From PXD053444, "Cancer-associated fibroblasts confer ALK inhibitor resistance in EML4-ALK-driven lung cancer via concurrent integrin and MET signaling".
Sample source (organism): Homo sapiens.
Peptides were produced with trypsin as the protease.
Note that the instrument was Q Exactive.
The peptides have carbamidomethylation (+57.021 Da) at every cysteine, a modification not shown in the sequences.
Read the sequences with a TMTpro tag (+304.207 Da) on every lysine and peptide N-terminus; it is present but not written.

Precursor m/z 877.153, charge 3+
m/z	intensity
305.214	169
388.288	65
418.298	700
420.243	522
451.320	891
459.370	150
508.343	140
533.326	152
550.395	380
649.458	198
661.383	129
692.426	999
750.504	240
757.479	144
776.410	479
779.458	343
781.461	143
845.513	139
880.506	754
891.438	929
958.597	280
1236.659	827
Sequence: DLQDDIQNRATSFATVVK (prob. 0.99)
Modified residues: only the fixed ones; Formula: C102[13C]14H191N27[15N]4O37; Monoisotopic mass: 2628.4368 Da; Matched intensity: 42%; Bonds covered: 8 of 17; Taxon: Homo sapiens; Precursor neutral mass: 2628.437 Da; Order taken from the database: I6-A14
Identified fragments: 451.32 is y1 +K; 649.46 is y3 +VV; 750.50 is y4 +T; 420.24 is b1 +D; 533.33 is b2 +L; 661.38 is b3 +Q; 776.41 is b4 +D; 891.44 is b5 +D; 305.21 is whole tag